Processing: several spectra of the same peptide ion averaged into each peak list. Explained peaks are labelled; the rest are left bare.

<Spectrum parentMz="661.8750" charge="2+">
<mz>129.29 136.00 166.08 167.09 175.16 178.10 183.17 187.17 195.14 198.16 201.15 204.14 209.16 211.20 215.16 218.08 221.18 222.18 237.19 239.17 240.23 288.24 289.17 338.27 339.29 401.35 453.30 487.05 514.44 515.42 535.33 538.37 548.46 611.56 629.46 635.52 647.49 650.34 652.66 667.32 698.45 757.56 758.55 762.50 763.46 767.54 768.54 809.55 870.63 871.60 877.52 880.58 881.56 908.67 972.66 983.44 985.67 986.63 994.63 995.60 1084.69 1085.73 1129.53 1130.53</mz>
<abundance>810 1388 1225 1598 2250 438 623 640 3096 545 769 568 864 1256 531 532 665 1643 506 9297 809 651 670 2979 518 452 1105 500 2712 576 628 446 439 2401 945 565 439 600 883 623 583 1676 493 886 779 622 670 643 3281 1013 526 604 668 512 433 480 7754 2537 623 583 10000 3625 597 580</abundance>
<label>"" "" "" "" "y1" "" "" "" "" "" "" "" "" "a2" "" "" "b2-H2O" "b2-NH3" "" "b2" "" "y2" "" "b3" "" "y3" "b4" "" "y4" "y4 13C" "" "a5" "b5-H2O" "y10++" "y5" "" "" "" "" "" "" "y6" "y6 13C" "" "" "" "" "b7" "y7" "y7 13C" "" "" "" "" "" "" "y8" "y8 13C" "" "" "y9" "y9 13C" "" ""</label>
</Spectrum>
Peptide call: THVDLQDLLLR
Match confidence: 99%
Modified residues: none | Molecular formula: C58H99N17O18 | Monoisotopic mass: 1321.7354 Da | Matched intensity: 67% | Bonds covered: 10 of 10 | Stretches of unproven order: none

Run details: The sample was obtained from Zea mays. Fragmentation | HCD. Low-resolution MS/MS; allow 0.5 m/z on fragment masses.